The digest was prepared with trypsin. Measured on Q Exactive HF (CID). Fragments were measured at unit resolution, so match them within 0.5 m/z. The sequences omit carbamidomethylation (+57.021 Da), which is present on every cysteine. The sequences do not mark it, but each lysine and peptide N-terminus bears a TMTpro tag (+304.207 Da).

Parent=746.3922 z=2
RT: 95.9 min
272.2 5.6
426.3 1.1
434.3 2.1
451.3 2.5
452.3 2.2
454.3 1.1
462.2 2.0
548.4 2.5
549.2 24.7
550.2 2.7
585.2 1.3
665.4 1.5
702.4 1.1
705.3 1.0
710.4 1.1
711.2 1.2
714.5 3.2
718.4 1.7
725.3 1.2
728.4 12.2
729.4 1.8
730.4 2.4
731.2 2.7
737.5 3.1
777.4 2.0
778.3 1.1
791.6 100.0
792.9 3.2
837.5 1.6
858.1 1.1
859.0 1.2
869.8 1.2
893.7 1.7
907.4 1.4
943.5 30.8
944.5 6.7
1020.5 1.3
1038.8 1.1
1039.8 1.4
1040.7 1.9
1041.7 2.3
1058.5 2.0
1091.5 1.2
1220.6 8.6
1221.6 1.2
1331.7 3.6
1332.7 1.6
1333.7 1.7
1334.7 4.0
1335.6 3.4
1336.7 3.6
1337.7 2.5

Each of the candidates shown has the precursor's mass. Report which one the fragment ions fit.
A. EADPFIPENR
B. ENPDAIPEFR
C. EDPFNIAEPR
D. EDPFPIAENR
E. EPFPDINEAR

C

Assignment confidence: very strong
What each peak is: 272.2 = y2, 943.5 = y8, 1058.5 = y9, 434.3 = b1, 549.2 = b2, 907.4 = b5, 1020.5 = b6, 1091.5 = b7, 1220.6 = b8, 737.5 = parent-H2O^2, 550.2 = b2 isotope, 944.5 = y8 isotope, 1221.6 = b8 isotope